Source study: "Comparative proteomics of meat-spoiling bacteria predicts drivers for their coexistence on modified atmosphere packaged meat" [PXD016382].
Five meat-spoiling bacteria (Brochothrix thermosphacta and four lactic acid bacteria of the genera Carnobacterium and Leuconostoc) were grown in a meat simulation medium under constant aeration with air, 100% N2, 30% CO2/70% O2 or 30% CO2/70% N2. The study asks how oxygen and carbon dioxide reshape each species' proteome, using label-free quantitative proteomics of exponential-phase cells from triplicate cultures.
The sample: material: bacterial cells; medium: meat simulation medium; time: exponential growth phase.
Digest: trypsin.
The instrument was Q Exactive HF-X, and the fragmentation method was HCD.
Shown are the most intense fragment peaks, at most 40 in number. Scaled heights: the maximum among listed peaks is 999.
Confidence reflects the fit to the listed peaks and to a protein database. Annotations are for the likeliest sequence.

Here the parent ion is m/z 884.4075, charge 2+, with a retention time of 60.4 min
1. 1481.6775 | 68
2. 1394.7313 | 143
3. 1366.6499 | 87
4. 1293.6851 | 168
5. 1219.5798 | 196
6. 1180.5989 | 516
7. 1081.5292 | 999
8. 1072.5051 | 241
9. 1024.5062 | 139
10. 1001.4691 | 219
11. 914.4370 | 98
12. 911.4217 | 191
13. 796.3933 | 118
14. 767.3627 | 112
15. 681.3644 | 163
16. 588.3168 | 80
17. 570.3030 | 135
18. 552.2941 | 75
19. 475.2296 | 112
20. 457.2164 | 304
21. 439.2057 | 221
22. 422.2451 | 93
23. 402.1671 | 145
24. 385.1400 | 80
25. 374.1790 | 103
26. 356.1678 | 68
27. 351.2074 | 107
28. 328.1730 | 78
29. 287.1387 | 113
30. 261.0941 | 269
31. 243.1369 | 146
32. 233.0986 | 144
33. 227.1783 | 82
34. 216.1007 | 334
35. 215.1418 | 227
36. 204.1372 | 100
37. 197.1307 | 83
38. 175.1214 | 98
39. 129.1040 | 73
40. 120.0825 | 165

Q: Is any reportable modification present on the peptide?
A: No, there is none to report.

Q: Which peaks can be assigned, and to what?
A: y2 at 204.1372, y3 at 351.2074, y4 at 422.2451, y7 at 767.3627, y8 at 914.4370, y9 at 1001.4691, y10 at 1072.5051, y11 at 1219.5798, y12 at 1366.6499, y13 at 1481.6775, b2 at 216.1007, b3 at 287.1387, b4 at 402.1671, y1-H2O at 129.1040, b4-NH3 at 385.1400, F immonium at 120.0825

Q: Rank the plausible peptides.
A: {"TNADFFASFSEEAFGK": "99%"}

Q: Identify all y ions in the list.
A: y2, y3, y4, y7, y8, y9, y10, y11, y12 and y13.